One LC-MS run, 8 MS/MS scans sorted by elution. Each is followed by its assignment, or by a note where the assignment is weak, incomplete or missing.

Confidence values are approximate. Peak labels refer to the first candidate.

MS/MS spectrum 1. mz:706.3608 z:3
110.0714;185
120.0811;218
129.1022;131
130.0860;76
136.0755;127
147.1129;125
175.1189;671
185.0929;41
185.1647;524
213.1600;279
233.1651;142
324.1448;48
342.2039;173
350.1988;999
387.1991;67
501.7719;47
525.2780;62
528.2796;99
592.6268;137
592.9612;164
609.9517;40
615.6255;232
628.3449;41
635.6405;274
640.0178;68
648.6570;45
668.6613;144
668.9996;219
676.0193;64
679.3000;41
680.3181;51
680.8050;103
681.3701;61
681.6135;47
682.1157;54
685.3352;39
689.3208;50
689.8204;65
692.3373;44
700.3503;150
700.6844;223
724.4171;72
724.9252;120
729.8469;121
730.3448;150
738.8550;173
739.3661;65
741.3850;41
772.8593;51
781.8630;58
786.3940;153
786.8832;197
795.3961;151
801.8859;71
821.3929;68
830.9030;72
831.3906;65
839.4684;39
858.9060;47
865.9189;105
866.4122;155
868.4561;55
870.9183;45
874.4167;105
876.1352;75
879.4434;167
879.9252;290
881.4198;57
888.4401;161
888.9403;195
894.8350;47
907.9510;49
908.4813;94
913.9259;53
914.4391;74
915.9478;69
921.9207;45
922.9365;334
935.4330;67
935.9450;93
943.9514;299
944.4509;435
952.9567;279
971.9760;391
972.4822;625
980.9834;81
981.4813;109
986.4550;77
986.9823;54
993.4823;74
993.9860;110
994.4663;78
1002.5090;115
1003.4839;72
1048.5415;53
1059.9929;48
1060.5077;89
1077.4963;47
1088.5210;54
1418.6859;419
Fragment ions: y6(2+) 350.20; y1 175.12; b17(2+) isotope 972.48; a2 185.16; y16-NH3(2+) 944.45; b12 1418.69; b17(2+) 971.98; y16-H2O(2+) 943.95; y15-NH3(2+) 879.93; b2 213.16; y16(2+) 952.96; y16(3+) 635.64; precursor-NH3(3+) 700.68; y17(3+) isotope 669.00; y14-NH3(2+) 786.88; y15(2+) isotope 888.94; b3 342.20; y13(2+) 738.86; y15(3+) isotope 592.96; y15(2+) 888.44; y14-H2O(2+) 786.39; y14(2+) 795.40; y13-NH3(2+) 730.34; precursor-H2O(3+) 700.35; y17(3+) 668.66; y15(3+) 592.63; y13-H2O(2+) 729.85; y17-NH3(2+) 993.99; y12-NH3(2+) 680.81; b4 528.28; y17-H2O(2+) 993.48; y3 387.20; y12(2+) isotope 689.82; y12-H2O(2+) 680.32; y12(2+) 689.32
Sequence: LVEWIVVQC(cam)GPDVGRPDR, carrying a sodium ion in place of a proton (+21.982 Da) at an undetermined site (prob. 90%)
Protein's organism: Mus musculus; Measured neutral mass: 2116.061 Da

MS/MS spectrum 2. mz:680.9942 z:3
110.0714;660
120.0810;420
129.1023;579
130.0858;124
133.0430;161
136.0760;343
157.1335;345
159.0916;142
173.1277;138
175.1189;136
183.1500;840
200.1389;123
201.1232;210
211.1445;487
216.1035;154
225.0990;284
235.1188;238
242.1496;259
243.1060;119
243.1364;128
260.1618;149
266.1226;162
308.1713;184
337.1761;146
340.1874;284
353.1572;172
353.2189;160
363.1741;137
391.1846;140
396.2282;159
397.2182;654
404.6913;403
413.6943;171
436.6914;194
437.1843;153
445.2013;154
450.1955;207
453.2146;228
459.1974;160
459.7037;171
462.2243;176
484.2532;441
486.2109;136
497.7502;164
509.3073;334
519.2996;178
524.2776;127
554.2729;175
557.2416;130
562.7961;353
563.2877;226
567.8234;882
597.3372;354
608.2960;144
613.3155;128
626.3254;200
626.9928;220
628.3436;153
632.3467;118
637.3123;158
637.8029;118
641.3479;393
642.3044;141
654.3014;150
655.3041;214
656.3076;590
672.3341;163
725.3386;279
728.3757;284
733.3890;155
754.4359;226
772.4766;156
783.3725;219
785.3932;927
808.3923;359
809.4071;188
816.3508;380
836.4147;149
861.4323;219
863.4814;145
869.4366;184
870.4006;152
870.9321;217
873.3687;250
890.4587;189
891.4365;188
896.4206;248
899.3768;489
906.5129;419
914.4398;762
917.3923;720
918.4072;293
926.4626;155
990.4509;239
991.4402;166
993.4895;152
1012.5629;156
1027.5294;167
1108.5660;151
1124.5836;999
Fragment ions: y10 1124.58; y7 785.39; y8 914.44; b8 917.39; immonium H 110.07; y3 397.22; b6 656.31; b8-H2O 899.38; y4 484.25; immonium F 120.08; b7 816.35; y5 597.34; y10(2+) 562.80; y6 728.38; internal PIE 340.19; y2-H2O 242.15; y8-H2O 896.42; b8-H2O(2+) 450.20; b3 308.17; y10-NH3(2+) 554.27; internal SHQ 353.16; b8(2+) isotope 459.70; y9 1027.53; immonium C(cam) 133.04; b8(2+) 459.20; y2 260.16; internal HSFN 486.21; y11(2+) 613.32; y2-NH3 243.14
Sequence: VAHSFNC(cam)TPIEGMLSHQL (prob. 99%)
Mods: carbamidomethylation on C7; Mass error: +2.5 ppm; Explained intensity: 40%; Protein's organism: Mus musculus; Measured neutral mass: 2039.961 Da

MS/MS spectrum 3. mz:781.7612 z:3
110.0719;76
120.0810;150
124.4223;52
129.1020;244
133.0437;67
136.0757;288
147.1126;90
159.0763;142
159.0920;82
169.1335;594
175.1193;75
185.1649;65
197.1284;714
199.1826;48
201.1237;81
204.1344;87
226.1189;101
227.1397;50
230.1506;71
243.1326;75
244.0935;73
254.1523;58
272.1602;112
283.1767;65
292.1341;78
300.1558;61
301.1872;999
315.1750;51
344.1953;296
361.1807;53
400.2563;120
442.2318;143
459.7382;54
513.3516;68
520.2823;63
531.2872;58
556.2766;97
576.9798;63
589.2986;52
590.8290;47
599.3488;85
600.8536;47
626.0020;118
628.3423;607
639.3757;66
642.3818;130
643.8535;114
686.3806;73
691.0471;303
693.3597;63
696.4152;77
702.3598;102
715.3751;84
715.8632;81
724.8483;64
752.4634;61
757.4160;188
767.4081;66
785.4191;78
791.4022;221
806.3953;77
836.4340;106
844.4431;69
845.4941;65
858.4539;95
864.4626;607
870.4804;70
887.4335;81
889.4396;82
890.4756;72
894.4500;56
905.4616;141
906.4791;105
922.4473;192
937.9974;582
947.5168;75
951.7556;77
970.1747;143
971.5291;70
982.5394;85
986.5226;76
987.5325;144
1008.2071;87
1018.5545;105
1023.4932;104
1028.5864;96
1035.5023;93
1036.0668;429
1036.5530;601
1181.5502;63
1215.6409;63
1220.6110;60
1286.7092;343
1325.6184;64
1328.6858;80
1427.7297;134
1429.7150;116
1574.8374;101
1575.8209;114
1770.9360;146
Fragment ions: y3 301.19; y16(2+) 864.46; y17(2+) 938.00; y19(2+) 1036.07; y12 1286.71; internal PVF 344.20; immonium Y 136.08; y1-H2O 129.10; y7 757.42; immonium F 120.08; y18(2+) 987.53; internal PDTK 442.23; b2 159.08; y6 642.38; y4 400.26; y12(2+) 643.85; b3 272.16; internal PVFPD 556.28; y1 147.11; y2 204.13; y3-H2O 283.18; b3-H2O 254.15
Sequence: TGIPVFPDTKPYGVLDLEVPGK picked at isotope +1 (prob. 99%)
Mods: none; Explained intensity: 38%; Protein's organism: Mus musculus; Measured neutral mass: 2342.262 Da (M+1 peak)

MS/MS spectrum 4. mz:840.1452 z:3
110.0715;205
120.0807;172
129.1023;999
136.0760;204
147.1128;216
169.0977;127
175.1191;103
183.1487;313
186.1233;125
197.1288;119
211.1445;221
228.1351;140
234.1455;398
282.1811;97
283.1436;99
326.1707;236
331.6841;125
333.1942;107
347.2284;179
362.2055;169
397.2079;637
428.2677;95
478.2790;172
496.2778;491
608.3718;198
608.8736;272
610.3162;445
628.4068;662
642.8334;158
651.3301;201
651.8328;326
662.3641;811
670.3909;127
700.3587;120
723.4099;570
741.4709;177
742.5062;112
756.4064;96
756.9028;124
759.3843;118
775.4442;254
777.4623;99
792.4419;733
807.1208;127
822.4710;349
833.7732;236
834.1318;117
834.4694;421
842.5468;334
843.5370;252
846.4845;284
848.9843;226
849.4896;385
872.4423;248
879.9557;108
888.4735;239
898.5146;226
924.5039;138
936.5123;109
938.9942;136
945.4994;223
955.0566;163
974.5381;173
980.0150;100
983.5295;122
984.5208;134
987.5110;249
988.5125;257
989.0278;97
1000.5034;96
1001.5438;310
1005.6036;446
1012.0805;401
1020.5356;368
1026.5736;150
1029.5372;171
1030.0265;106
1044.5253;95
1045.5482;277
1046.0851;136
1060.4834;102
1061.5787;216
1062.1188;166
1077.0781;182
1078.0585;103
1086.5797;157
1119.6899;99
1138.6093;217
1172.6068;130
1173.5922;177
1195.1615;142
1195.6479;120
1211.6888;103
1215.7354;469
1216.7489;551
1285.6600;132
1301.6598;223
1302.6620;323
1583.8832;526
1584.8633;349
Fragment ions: y1-H2O 129.10; y6 628.41; b6-H2O 723.41; y11 isotope 1216.75; y11 1215.74; y9 1005.60; y2 234.15; b18-NH3(2+) 1020.54; y8 842.55; b11(2+) isotope 651.83; b11 isotope 1302.66; y11(2+) isotope 608.87; y18(2+) 988.51; b8 987.51; y16(2+) 888.47; b11 1301.66; y1 147.11; immonium Y 136.08; b11(2+) 651.33; y11(2+) 608.37; b19-NH3(2+) 1077.08; y3 347.23; b17-H2O(2+) 984.52; b10 1172.61; b5 670.39; b13(2+) isotope 756.90; b15-NH3(2+) 879.96; y18-NH3(2+) 980.02; internal LPA 282.18; b13(2+) 756.41; b9 1044.53; b3 428.27
Sequence: KLWLEAMDGKEPIYTLPAIISK picked at isotope +2 (prob. 90%)
Mods: none; Explained intensity: 38%; Protein's organism: Mus musculus; Measured neutral mass: 2517.414 Da (M+2 peak)

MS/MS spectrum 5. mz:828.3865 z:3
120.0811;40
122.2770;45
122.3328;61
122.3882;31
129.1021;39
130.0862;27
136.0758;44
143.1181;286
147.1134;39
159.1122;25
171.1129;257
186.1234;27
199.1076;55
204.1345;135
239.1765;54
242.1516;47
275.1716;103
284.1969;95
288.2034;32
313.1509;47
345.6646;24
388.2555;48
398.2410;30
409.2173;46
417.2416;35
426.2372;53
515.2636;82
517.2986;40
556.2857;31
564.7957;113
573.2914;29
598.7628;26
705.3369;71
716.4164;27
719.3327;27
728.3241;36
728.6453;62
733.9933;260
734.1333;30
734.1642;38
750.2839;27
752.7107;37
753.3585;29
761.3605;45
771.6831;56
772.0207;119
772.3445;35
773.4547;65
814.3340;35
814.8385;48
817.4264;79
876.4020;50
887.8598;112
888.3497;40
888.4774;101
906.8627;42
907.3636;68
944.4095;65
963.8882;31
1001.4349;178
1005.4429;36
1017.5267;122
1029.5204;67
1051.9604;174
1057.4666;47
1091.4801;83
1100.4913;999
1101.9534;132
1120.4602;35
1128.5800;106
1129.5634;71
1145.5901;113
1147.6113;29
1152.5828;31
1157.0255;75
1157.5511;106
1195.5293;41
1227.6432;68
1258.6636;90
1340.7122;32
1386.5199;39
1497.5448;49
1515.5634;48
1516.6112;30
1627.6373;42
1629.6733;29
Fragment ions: y19(2+) 1100.49; a2 143.12; y19(3+) 733.99; b2 171.11; y17(2+) 1001.43; y18(2+) 1051.96; y2 204.13; y20(3+) isotope 772.02; y15(2+) 887.86; y3 275.17; b3 284.20; y19-H2O(2+) 1091.48; y20(2+) 1157.03; y16(2+) 944.41; y20(3+) 771.68; internal PT 199.11; internal IPTN 426.24; y8 876.40; y13-NH3 1497.54; y14(2+) isotope 814.84; y4 388.26; internal LQ 242.15; internal PTN 313.15; y7 761.36; y14 1627.64; y5 517.30; immonium F 120.08; y1-H2O 129.10; y1 147.11; y12 1386.52; y9 1005.44; y10 1120.46; y14(2+) 814.33; y1-NH3 130.09; y2-H2O 186.12
Sequence: GIIPTNLFLQDEDEDEDELAGK plus a sodium ion in place of a proton (+21.982 Da), site not determined (prob. 90%)
Protein's organism: Mus musculus; Measured neutral mass: 2482.138 Da

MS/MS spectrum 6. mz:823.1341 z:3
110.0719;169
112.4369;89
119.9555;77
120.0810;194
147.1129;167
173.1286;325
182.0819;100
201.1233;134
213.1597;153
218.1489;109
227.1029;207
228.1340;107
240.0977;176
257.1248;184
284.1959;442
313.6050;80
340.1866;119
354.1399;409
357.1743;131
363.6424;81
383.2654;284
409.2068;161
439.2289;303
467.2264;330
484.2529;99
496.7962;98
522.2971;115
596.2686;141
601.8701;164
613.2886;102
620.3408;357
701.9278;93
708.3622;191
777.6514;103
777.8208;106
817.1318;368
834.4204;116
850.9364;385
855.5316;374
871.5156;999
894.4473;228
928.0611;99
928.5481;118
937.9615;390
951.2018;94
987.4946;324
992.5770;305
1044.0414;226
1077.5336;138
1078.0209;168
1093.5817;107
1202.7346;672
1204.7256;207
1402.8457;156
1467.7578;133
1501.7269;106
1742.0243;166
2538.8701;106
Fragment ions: y16(2+) 871.52; y11 1202.73; b3-NH3 354.14; y8 855.53; precursor-H2O(3+) 817.13; b4-NH3 467.23; y9 992.58; internal PE 227.10; b6-H2O 708.36; b2 257.12; b2-NH3 240.10; immonium H 110.07; y1 147.11; y16 1742.02; y11(2+) 601.87; y13 1402.85; b5-NH3 596.27; y2-NH3 201.12; internal EIP 340.19; y2 218.15; internal NI 228.13; b5 613.29; y17(2+) 928.06; b4 484.25; y9(2+) 496.80; y13(2+) 701.93
Sequence: QQNIEIPEISLPIHPIITNVAK (prob. 90%)
Mods: none; Mass error: -1.7 ppm; Explained intensity: 51%; Protein's organism: Mus musculus; Measured neutral mass: 2466.380 Da

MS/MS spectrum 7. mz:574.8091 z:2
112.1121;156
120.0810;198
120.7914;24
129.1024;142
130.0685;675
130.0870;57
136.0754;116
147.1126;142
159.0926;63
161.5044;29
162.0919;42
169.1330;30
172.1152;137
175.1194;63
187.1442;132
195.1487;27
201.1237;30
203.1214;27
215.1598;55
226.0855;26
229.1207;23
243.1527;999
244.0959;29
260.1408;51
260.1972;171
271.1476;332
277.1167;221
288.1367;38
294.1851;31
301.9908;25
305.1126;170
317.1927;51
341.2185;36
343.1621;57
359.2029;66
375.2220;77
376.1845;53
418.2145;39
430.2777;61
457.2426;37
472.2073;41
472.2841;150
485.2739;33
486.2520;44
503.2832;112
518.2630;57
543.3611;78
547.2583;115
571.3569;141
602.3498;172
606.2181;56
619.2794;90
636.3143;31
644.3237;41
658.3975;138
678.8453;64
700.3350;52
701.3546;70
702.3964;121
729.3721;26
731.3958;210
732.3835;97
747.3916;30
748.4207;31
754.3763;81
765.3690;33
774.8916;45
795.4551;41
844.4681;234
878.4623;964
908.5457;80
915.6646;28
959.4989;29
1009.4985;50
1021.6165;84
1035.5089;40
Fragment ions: a2 243.15; y7 878.46; b2 271.15; internal FE 277.12; y6 731.40; immonium F 120.08; y5 602.35; y2 260.20; a1 112.11; y1 147.11; y1-H2O 129.10; b4 547.26; y4 503.28; y3 375.22; y1-NH3 130.09; internal VQD 343.16; internal FEV 376.18; y8 1009.50; y4-NH3 486.25; internal EVQD 472.21; b3 418.21; y4-H2O 485.27
Sequence: (+26)-IMFEVQDLK (prob. 85%)
Mods: an acetaldehyde adduct on the N-terminus; Mass error: +7.8 ppm; Explained intensity: 52%; Protein's organism: Mus musculus; Measured neutral mass: 1147.604 Da

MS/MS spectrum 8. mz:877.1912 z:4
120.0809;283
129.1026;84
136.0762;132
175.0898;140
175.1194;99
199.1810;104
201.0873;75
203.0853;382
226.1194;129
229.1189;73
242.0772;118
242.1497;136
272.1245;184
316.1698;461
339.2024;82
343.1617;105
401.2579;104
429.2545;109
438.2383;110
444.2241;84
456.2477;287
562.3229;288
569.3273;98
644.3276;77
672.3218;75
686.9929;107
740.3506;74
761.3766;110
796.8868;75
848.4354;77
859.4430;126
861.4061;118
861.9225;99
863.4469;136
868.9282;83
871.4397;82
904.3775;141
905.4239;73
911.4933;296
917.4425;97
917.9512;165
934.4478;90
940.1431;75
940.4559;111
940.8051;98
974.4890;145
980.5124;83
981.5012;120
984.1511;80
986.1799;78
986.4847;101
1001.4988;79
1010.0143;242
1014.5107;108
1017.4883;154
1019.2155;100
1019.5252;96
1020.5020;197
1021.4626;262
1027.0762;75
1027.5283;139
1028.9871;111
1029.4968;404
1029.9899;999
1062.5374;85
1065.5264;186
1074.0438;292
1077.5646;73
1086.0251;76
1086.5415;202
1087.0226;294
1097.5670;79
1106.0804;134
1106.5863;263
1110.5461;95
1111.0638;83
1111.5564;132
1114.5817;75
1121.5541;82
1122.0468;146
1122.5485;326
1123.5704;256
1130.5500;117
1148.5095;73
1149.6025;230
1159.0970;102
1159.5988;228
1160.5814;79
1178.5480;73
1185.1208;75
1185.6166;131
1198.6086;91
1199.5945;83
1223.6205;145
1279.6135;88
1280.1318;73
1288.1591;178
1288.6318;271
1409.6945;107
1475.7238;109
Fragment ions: b3 316.17; b2 203.09; y18(2+) 1074.04; y4 562.32; y19(2+) 1123.57; y17(2+) 1010.01; y20(2+) isotope 1159.60; y18-NH3(2+) 1065.53; y15(2+) 917.95; y16(2+) 974.49; y21(2+) 1223.62; a2 175.09; y14(2+) 861.41; b4 429.25; y25(2+) 1409.69; a4 401.26; y20(2+) 1159.10; y1 175.12; y22-NH3(2+) 1279.61; b22-NH3(2+) 1199.59; y17-NH3(2+) 1001.50; y25(3+) 940.14; y13(2+) 796.89; y19-H2O(2+) 1114.58; y12(2+) 740.35
Sequence: MALIQMGSVEEAVQALIELHNHDLGEN(deam)HHLR (prob. 50%) / MALIQMGSVEEAVQALIELHN(deam)HDLGENHHLR (prob. 45%)
Too few site-determining ions to place the modification firmly.
Protein's organism: Mus musculus; Measured neutral mass: 3504.736 Da

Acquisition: This one is from Mus musculus. Conditions of this sample: material: primary myoblasts; genotype: floxed control (Tnf flox); time: 2 days differentiation; extract: nuclear protein fraction. The sample was digested using trypsin. The mass spectrometer used was Orbitrap Exploris 480, with HCD as the fragmentation method.